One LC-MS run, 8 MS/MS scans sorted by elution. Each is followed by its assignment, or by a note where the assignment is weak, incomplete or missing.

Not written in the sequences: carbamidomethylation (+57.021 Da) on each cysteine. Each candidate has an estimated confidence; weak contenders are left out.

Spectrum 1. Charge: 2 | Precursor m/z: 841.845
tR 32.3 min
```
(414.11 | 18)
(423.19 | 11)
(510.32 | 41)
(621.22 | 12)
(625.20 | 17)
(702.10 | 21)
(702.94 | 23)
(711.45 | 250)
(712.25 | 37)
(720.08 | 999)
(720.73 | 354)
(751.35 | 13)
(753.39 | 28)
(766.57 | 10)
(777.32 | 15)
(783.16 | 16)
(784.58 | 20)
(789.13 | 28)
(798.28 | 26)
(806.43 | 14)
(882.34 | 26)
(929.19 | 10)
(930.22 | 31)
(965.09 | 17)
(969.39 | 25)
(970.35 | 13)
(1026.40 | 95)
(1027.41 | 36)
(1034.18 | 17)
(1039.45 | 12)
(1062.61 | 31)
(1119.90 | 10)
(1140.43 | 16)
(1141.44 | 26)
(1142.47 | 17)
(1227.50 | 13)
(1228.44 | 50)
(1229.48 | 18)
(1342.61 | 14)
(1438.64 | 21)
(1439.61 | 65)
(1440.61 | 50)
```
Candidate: NEPNSN(+0.98)GSEQDSFEK, probability 80%; NEPN(+0.98)SNGSEQDSFEK, probability 10%
Fragment assignments (first sequence):
```
(414.11 | 18) [unknown]
(423.19 | 11) [y3]
(510.32 | 41) [y4]
(621.22 | 12) [unknown]
(625.20 | 17) [unknown]
(702.10 | 21) [unknown]
(702.94 | 23) [unknown]
(711.45 | 250) [y13-H2O^2]
(712.25 | 37) [unknown]
(720.08 | 999) [y13^2]
(720.73 | 354) [unknown]
(751.35 | 13) [unknown]
(753.39 | 28) [y6]
(766.57 | 10) [unknown]
(777.32 | 15) [unknown]
(783.16 | 16) [unknown]
(784.58 | 20) [unknown]
(789.13 | 28) [unknown]
(798.28 | 26) [unknown]
(806.43 | 14) [unknown]
(882.34 | 26) [y7]
(929.19 | 10) [unknown]
(930.22 | 31) [b9]
(965.09 | 17) [unknown]
(969.39 | 25) [y8]
(970.35 | 13) [y8 isotope]
(1026.40 | 95) [y9]
(1027.41 | 36) [y9 isotope]
(1034.18 | 17) [unknown]
(1039.45 | 12) [unknown]
(1062.61 | 31) [unknown]
(1119.90 | 10) [unknown]
(1140.43 | 16) [unknown]
(1141.44 | 26) [y10]
(1142.47 | 17) [y10 isotope]
(1227.50 | 13) [unknown]
(1228.44 | 50) [y11]
(1229.48 | 18) [y11 isotope]
(1342.61 | 14) [unknown]
(1438.64 | 21) [unknown]
(1439.61 | 65) [y13]
(1440.61 | 50) [y13 isotope]
```

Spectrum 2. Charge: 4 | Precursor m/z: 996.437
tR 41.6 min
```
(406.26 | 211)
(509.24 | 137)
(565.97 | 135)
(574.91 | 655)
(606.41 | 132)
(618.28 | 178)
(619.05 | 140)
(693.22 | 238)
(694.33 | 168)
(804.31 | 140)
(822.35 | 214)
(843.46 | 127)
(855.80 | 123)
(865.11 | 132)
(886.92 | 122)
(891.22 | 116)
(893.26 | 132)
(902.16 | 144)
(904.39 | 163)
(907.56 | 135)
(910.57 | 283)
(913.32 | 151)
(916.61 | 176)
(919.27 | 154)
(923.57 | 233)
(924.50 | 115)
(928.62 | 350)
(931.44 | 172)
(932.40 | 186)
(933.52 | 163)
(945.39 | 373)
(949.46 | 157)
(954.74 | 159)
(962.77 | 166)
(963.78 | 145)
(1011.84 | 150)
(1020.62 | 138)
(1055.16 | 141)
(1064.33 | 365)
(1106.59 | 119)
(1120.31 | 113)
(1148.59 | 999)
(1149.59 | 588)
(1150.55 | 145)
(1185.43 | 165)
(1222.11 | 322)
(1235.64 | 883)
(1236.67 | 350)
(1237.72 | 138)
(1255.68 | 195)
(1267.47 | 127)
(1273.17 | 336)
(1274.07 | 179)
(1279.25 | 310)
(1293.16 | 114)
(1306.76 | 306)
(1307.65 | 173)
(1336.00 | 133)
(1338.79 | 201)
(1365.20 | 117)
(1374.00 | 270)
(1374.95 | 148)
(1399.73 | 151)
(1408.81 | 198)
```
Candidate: TTTTNSNTQSSSTSTN(+0.98)NQSSN(+0.98)GSQQMASPQTESSLSTAK, probability 25%; TTTTNSNTQSSSTSTNN(+0.98)QSSN(+0.98)GSQQMASPQTESSLSTAK, probability 20%; TTTTNSNTQSSSTSTNNQSSN(+0.98)GSQ(+0.98)QMASPQTESSLSTAK, probability 5%; TTTTNSN(+0.98)TQSSSTSTNNQSSN(+0.98)GSQQMASPQTESSLSTAK, probability 5%
Fragment assignments (first sequence):
```
(406.26 | 211) [y4]
(509.24 | 137) [unknown]
(565.97 | 135) [unknown]
(574.91 | 655) [y11^2]
(606.41 | 132) [y6 or b6]
(618.28 | 178) [unknown]
(619.05 | 140) [unknown]
(693.22 | 238) [y7]
(694.33 | 168) [unknown]
(804.31 | 140) [b8-NH3 or y8-H2O]
(822.35 | 214) [y8]
(843.46 | 127) [unknown]
(855.80 | 123) [unknown]
(865.11 | 132) [unknown]
(886.92 | 122) [unknown]
(891.22 | 116) [y17^2]
(893.26 | 132) [unknown]
(902.16 | 144) [unknown]
(904.39 | 163) [unknown]
(907.56 | 135) [unknown]
(910.57 | 283) [unknown]
(913.32 | 151) [unknown]
(916.61 | 176) [unknown]
(919.27 | 154) [unknown]
(923.57 | 233) [y9]
(924.50 | 115) [y9 isotope]
(928.62 | 350) [unknown]
(931.44 | 172) [b9-H2O]
(932.40 | 186) [b9-NH3]
(933.52 | 163) [unknown]
(945.39 | 373) [unknown]
(949.46 | 157) [b9]
(954.74 | 159) [unknown]
(962.77 | 166) [unknown]
(963.78 | 145) [unknown]
(1011.84 | 150) [unknown]
(1020.62 | 138) [y20^2]
(1055.16 | 141) [unknown]
(1064.33 | 365) [y21^2]
(1106.59 | 119) [unknown]
(1120.31 | 113) [unknown]
(1148.59 | 999) [y11]
(1149.59 | 588) [y11 isotope]
(1150.55 | 145) [unknown]
(1185.43 | 165) [y23^2]
(1222.11 | 322) [unknown]
(1235.64 | 883) [y12]
(1236.67 | 350) [y12 isotope]
(1237.72 | 138) [unknown]
(1255.68 | 195) [unknown]
(1267.47 | 127) [unknown]
(1273.17 | 336) [unknown]
(1274.07 | 179) [unknown]
(1279.25 | 310) [unknown]
(1293.16 | 114) [y25^2]
(1306.76 | 306) [y13]
(1307.65 | 173) [y13 isotope]
(1336.00 | 133) [unknown]
(1338.79 | 201) [unknown]
(1365.20 | 117) [unknown]
(1374.00 | 270) [unknown]
(1374.95 | 148) [unknown]
(1399.73 | 151) [unknown]
(1408.81 | 198) [unknown]
```

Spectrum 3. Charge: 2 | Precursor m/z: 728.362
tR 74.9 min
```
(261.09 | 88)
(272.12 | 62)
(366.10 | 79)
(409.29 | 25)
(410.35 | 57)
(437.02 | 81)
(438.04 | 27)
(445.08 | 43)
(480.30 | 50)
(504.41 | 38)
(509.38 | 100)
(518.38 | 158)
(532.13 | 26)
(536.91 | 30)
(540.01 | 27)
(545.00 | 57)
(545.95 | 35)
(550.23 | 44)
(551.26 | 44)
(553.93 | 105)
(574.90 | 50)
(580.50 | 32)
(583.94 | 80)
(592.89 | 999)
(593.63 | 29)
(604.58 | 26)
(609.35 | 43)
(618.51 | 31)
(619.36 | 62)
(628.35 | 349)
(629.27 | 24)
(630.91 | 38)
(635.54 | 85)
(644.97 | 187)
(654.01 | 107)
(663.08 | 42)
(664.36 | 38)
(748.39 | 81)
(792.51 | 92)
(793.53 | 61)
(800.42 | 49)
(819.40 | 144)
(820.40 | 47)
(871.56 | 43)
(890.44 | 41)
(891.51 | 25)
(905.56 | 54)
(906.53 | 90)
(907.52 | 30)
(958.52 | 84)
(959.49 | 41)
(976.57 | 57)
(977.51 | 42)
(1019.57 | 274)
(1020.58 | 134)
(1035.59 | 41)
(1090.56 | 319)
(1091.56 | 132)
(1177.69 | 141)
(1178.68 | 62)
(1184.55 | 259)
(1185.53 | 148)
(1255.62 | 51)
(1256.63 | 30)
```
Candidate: NSYNAIQ(+0.98)LAAFDK, probability 70%
Fragment assignments:
```
(261.09 | 88) [unknown]
(272.12 | 62) [unknown]
(366.10 | 79) [unknown]
(409.29 | 25) [y3]
(410.35 | 57) [unknown]
(437.02 | 81) [unknown]
(438.04 | 27) [unknown]
(445.08 | 43) [unknown]
(480.30 | 50) [y4]
(504.41 | 38) [unknown]
(509.38 | 100) [unknown]
(518.38 | 158) [unknown]
(532.13 | 26) [b5-H2O]
(536.91 | 30) [unknown]
(540.01 | 27) [unknown]
(545.00 | 57) [unknown]
(545.95 | 35) [unknown]
(550.23 | 44) [b5]
(551.26 | 44) [y5]
(553.93 | 105) [unknown]
(574.90 | 50) [unknown]
(580.50 | 32) [unknown]
(583.94 | 80) [unknown]
(592.89 | 999) [unknown]
(593.63 | 29) [unknown]
(604.58 | 26) [unknown]
(609.35 | 43) [unknown]
(618.51 | 31) [unknown]
(619.36 | 62) [unknown]
(628.35 | 349) [unknown]
(629.27 | 24) [unknown]
(630.91 | 38) [unknown]
(635.54 | 85) [unknown]
(644.97 | 187) [unknown]
(654.01 | 107) [unknown]
(663.08 | 42) [unknown]
(664.36 | 38) [y6]
(748.39 | 81) [unknown]
(792.51 | 92) [b7]
(793.53 | 61) [unknown]
(800.42 | 49) [unknown]
(819.40 | 144) [unknown]
(820.40 | 47) [unknown]
(871.56 | 43) [unknown]
(890.44 | 41) [unknown]
(891.51 | 25) [unknown]
(905.56 | 54) [b8]
(906.53 | 90) [y8]
(907.52 | 30) [y8 isotope]
(958.52 | 84) [b9-H2O]
(959.49 | 41) [unknown]
(976.57 | 57) [b9]
(977.51 | 42) [unknown]
(1019.57 | 274) [a10]
(1020.58 | 134) [unknown]
(1035.59 | 41) [unknown]
(1090.56 | 319) [unknown]
(1091.56 | 132) [unknown]
(1177.69 | 141) [b11-NH3]
(1178.68 | 62) [b11-NH3 isotope]
(1184.55 | 259) [unknown]
(1185.53 | 148) [unknown]
(1255.62 | 51) [unknown]
(1256.63 | 30) [unknown]
```

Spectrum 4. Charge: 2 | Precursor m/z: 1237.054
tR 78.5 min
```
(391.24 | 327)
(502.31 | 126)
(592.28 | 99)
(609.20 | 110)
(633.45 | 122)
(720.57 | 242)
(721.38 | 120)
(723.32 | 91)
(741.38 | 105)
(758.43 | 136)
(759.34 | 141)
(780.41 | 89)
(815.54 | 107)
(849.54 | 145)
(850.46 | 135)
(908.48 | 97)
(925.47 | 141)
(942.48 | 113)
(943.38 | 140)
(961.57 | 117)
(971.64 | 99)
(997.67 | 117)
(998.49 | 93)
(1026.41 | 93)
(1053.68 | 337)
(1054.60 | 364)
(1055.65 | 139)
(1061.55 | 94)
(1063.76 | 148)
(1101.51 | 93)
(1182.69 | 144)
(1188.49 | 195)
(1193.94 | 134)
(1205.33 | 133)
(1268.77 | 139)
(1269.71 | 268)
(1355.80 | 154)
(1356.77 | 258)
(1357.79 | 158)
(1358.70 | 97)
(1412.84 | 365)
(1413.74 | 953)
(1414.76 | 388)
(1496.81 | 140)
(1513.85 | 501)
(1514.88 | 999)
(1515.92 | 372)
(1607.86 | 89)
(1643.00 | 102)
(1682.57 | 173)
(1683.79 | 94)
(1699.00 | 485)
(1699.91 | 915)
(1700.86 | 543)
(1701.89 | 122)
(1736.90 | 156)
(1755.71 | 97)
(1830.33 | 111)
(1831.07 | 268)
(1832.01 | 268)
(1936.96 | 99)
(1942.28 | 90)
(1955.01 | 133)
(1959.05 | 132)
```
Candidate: TNNGQQMGQ(+0.98)TGSSQGFESLEPFK, probability 40%; TNN(+0.98)GQQMGQTGSSQGFESLEPFK, probability 30%; TNNGQQ(+0.98)MGQTGSSQGFESLEPFK, probability 5%; TN(+0.98)NGQQMGQTGSSQGFESLEPFK, probability 5%
Fragment assignments (first sequence):
```
(391.24 | 327) [y3]
(502.31 | 126) [y4-H2O]
(592.28 | 99) [unknown]
(609.20 | 110) [unknown]
(633.45 | 122) [y5]
(720.57 | 242) [y6]
(721.38 | 120) [y6 isotope]
(723.32 | 91) [unknown]
(741.38 | 105) [unknown]
(758.43 | 136) [unknown]
(759.34 | 141) [unknown]
(780.41 | 89) [unknown]
(815.54 | 107) [unknown]
(849.54 | 145) [y7]
(850.46 | 135) [unknown]
(908.48 | 97) [unknown]
(925.47 | 141) [unknown]
(942.48 | 113) [b9-H2O]
(943.38 | 140) [b9-NH3]
(961.57 | 117) [unknown]
(971.64 | 99) [unknown]
(997.67 | 117) [unknown]
(998.49 | 93) [unknown]
(1026.41 | 93) [unknown]
(1053.68 | 337) [y9]
(1054.60 | 364) [unknown]
(1055.65 | 139) [unknown]
(1061.55 | 94) [b10]
(1063.76 | 148) [y20-H2O^2]
(1101.51 | 93) [b11-NH3]
(1182.69 | 144) [unknown]
(1188.49 | 195) [unknown]
(1193.94 | 134) [unknown]
(1205.33 | 133) [unknown]
(1268.77 | 139) [y11]
(1269.71 | 268) [unknown]
(1355.80 | 154) [y12]
(1356.77 | 258) [unknown]
(1357.79 | 158) [unknown]
(1358.70 | 97) [unknown]
(1412.84 | 365) [y13]
(1413.74 | 953) [unknown]
(1414.76 | 388) [unknown]
(1496.81 | 140) [y14-NH3]
(1513.85 | 501) [y14]
(1514.88 | 999) [unknown]
(1515.92 | 372) [unknown]
(1607.86 | 89) [b16-NH3]
(1643.00 | 102) [y15]
(1682.57 | 173) [unknown]
(1683.79 | 94) [unknown]
(1699.00 | 485) [unknown]
(1699.91 | 915) [y16]
(1700.86 | 543) [y16 isotope]
(1701.89 | 122) [unknown]
(1736.90 | 156) [b17-NH3]
(1755.71 | 97) [unknown]
(1830.33 | 111) [unknown]
(1831.07 | 268) [y17]
(1832.01 | 268) [y17 isotope]
(1936.96 | 99) [b19-NH3]
(1942.28 | 90) [unknown]
(1955.01 | 133) [unknown]
(1959.05 | 132) [y18]
```

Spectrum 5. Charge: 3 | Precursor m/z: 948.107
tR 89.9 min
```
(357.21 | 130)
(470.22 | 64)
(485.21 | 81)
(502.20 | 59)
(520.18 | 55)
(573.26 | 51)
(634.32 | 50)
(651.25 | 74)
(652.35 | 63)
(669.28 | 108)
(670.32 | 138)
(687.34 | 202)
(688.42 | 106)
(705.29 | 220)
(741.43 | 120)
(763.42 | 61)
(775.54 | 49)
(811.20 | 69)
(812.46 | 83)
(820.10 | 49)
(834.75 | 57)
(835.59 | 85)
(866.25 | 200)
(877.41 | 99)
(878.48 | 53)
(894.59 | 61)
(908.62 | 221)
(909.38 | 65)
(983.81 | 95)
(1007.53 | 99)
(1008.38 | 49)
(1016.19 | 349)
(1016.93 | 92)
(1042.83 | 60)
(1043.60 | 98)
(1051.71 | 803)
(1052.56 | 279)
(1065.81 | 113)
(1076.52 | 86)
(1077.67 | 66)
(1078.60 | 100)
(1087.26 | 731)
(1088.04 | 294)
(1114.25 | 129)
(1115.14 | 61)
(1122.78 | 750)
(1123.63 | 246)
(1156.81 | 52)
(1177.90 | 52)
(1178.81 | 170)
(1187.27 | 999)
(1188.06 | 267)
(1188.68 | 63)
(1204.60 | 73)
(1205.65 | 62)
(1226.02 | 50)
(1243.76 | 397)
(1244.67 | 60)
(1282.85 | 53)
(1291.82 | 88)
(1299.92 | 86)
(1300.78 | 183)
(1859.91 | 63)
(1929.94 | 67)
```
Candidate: unidentified

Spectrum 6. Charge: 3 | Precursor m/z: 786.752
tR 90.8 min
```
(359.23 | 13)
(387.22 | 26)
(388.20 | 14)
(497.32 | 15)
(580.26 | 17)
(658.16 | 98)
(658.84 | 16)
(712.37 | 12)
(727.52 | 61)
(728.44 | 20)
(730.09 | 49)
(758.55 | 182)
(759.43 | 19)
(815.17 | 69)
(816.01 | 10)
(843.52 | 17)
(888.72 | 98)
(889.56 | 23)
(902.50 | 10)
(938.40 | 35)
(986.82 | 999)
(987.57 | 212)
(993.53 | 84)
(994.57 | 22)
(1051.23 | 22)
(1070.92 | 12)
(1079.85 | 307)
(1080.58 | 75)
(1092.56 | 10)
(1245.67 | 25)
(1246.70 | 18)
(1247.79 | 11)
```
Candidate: SLGEPVFLGPDYQLDPVLDRK, probability 90%
Calculated mass: 2357.2267 Da
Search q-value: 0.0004
Peptide ends: one end was not made by the enzyme
Fragment assignments:
```
(359.23 | 13) [unknown]
(387.22 | 26) [b4]
(388.20 | 14) [unknown]
(497.32 | 15) [unknown]
(580.26 | 17) [unknown]
(658.16 | 98) [y17^3]
(658.84 | 16) [unknown]
(712.37 | 12) [unknown]
(727.52 | 61) [y6]
(728.44 | 20) [y6 isotope]
(730.09 | 49) [y12^2]
(758.55 | 182) [y13^2]
(759.43 | 19) [unknown]
(815.17 | 69) [y14^2]
(816.01 | 10) [unknown]
(843.52 | 17) [b8]
(888.72 | 98) [y15^2]
(889.56 | 23) [unknown]
(902.50 | 10) [unknown]
(938.40 | 35) [unknown]
(986.82 | 999) [y17^2]
(987.57 | 212) [unknown]
(993.53 | 84) [unknown]
(994.57 | 22) [unknown]
(1051.23 | 22) [y18^2]
(1070.92 | 12) [unknown]
(1079.85 | 307) [y19^2]
(1080.58 | 75) [unknown]
(1092.56 | 10) [unknown]
(1245.67 | 25) [unknown]
(1246.70 | 18) [y10]
(1247.79 | 11) [y10 isotope]
```

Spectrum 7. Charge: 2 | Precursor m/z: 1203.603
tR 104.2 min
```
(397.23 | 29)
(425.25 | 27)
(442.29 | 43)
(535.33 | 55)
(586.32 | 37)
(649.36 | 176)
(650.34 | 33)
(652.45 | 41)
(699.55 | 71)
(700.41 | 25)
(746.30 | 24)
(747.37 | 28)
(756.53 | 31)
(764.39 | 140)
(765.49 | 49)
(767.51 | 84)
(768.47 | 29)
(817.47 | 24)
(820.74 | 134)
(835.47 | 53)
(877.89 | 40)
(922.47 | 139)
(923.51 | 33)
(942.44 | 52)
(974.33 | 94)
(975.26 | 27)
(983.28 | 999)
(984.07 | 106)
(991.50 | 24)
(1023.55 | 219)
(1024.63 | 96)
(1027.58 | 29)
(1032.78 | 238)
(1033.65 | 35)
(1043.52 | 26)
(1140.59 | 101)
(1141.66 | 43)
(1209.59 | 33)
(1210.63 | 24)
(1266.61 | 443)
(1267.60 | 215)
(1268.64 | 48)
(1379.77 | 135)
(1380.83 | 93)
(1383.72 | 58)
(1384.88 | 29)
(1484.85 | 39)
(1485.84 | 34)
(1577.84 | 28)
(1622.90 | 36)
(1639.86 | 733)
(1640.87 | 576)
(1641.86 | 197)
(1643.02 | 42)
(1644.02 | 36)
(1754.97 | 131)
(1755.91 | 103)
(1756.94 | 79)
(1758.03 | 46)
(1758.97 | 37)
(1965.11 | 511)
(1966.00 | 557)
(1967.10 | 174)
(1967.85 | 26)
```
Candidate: EGGVVPLDPYLGWTSANN(+0.98)FLQK, probability 50%; EGGVVPLDPYLGWTSAN(+0.98)NFLQK, probability 45%
Fragment assignments (first sequence):
```
(397.23 | 29) [unknown]
(425.25 | 27) [b5-NH3]
(442.29 | 43) [b5]
(535.33 | 55) [y4]
(586.32 | 37) [unknown]
(649.36 | 176) [unknown]
(650.34 | 33) [unknown]
(652.45 | 41) [b7]
(699.55 | 71) [unknown]
(700.41 | 25) [unknown]
(746.30 | 24) [unknown]
(747.37 | 28) [y6-NH3]
(756.53 | 31) [unknown]
(764.39 | 140) [y6]
(765.49 | 49) [y6 isotope]
(767.51 | 84) [b8]
(768.47 | 29) [b8 isotope]
(817.47 | 24) [y7-H2O]
(820.74 | 134) [y14^2]
(835.47 | 53) [y7]
(877.89 | 40) [y15^2]
(922.47 | 139) [y8]
(923.51 | 33) [y8 isotope]
(942.44 | 52) [unknown]
(974.33 | 94) [y17-H2O^2]
(975.26 | 27) [unknown]
(983.28 | 999) [y17^2]
(984.07 | 106) [unknown]
(991.50 | 24) [unknown]
(1023.55 | 219) [y9]
(1024.63 | 96) [y9 isotope]
(1027.58 | 29) [b10]
(1032.78 | 238) [y18^2]
(1033.65 | 35) [unknown]
(1043.52 | 26) [unknown]
(1140.59 | 101) [b11]
(1141.66 | 43) [b11 isotope]
(1209.59 | 33) [y10]
(1210.63 | 24) [y10 isotope]
(1266.61 | 443) [y11]
(1267.60 | 215) [y11 isotope]
(1268.64 | 48) [unknown]
(1379.77 | 135) [y12]
(1380.83 | 93) [y12 isotope]
(1383.72 | 58) [b13]
(1384.88 | 29) [b13 isotope]
(1484.85 | 39) [b14]
(1485.84 | 34) [b14 isotope]
(1577.84 | 28) [unknown]
(1622.90 | 36) [y14-NH3]
(1639.86 | 733) [y14]
(1640.87 | 576) [y14 isotope]
(1641.86 | 197) [unknown]
(1643.02 | 42) [unknown]
(1644.02 | 36) [unknown]
(1754.97 | 131) [y15]
(1755.91 | 103) [y15 isotope]
(1756.94 | 79) [b17]
(1758.03 | 46) [b17 isotope]
(1758.97 | 37) [unknown]
(1965.11 | 511) [y17]
(1966.00 | 557) [y17 isotope]
(1967.10 | 174) [unknown]
(1967.85 | 26) [unknown]
```

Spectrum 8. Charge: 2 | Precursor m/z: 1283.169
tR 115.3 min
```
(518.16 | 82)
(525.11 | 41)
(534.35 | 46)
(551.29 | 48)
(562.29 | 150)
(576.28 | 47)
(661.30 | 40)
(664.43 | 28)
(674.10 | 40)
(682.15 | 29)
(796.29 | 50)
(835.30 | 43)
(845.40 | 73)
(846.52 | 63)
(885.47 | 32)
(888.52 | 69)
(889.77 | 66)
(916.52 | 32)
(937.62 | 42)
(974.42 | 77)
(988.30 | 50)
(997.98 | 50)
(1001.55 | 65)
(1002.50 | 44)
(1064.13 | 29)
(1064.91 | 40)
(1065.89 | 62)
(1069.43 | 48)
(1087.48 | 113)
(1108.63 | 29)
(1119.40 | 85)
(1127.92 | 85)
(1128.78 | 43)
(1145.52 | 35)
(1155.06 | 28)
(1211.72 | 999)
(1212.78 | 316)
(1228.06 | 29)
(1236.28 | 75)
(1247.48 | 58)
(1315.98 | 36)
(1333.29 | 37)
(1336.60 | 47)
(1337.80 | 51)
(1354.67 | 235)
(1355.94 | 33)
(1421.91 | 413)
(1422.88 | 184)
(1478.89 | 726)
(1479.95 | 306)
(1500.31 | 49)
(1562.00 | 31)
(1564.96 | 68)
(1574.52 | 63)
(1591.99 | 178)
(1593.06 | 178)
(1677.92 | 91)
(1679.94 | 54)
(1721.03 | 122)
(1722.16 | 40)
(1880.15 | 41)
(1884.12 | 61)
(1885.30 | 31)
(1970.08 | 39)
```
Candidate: FYQN(+0.98)GAYELGPIPIINIVSEAQK, probability 98%
Calculated mass: 2564.3163 Da
Fragment assignments:
```
(518.16 | 82) [unknown]
(525.11 | 41) [unknown]
(534.35 | 46) [unknown]
(551.29 | 48) [unknown]
(562.29 | 150) [y5]
(576.28 | 47) [unknown]
(661.30 | 40) [y6]
(664.43 | 28) [b6-H2O]
(674.10 | 40) [unknown]
(682.15 | 29) [unknown]
(796.29 | 50) [unknown]
(835.30 | 43) [unknown]
(845.40 | 73) [b7]
(846.52 | 63) [unknown]
(885.47 | 32) [unknown]
(888.52 | 69) [y8]
(889.77 | 66) [unknown]
(916.52 | 32) [unknown]
(937.62 | 42) [unknown]
(974.42 | 77) [b8]
(988.30 | 50) [unknown]
(997.98 | 50) [unknown]
(1001.55 | 65) [y9]
(1002.50 | 44) [y9 isotope]
(1064.13 | 29) [y20^2]
(1064.91 | 40) [unknown]
(1065.89 | 62) [unknown]
(1069.43 | 48) [b9-H2O]
(1087.48 | 113) [b9]
(1108.63 | 29) [unknown]
(1119.40 | 85) [y21-H2O^2]
(1127.92 | 85) [y21^2]
(1128.78 | 43) [unknown]
(1145.52 | 35) [unknown]
(1155.06 | 28) [unknown]
(1211.72 | 999) [y11]
(1212.78 | 316) [y11 isotope]
(1228.06 | 29) [unknown]
(1236.28 | 75) [unknown]
(1247.48 | 58) [unknown]
(1315.98 | 36) [unknown]
(1333.29 | 37) [unknown]
(1336.60 | 47) [b12-H2O]
(1337.80 | 51) [unknown]
(1354.67 | 235) [b12]
(1355.94 | 33) [unknown]
(1421.91 | 413) [y13]
(1422.88 | 184) [y13 isotope]
(1478.89 | 726) [y14]
(1479.95 | 306) [y14 isotope]
(1500.31 | 49) [unknown]
(1562.00 | 31) [unknown]
(1564.96 | 68) [unknown]
(1574.52 | 63) [unknown]
(1591.99 | 178) [y15]
(1593.06 | 178) [y15 isotope]
(1677.92 | 91) [b15]
(1679.94 | 54) [unknown]
(1721.03 | 122) [y16]
(1722.16 | 40) [y16 isotope]
(1880.15 | 41) [unknown]
(1884.12 | 61) [y17]
(1885.30 | 31) [y17 isotope]
(1970.08 | 39) [unknown]
```

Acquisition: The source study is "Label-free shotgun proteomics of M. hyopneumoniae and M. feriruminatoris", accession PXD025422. The study's record names Mesomycoplasma hyopneumoniae 232 and Mycoplasma feriruminatoris. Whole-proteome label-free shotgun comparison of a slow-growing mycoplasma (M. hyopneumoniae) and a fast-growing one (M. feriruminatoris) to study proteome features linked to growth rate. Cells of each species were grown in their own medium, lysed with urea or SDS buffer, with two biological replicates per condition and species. Washed cell pellets lysed in urea or SDS (FASP) buffer, reduced, alkylated, digested with Lys-C then trypsin, C18 desalted; nanoLC C18 120 min gradient on LTQ-Orbitrap Velos Pro, positive DDA top-20 CID. Recorded for this sample: strain: 232; material: cells; medium: Hayflick medium without glucose with 0.5% sodium pyruvate; time: 48 h growth. The proteins had been digested by trypsin. Instrument: LTQ Orbitrap Velos, CID. The fragment scans are low resolution (about ±0.5 m/z).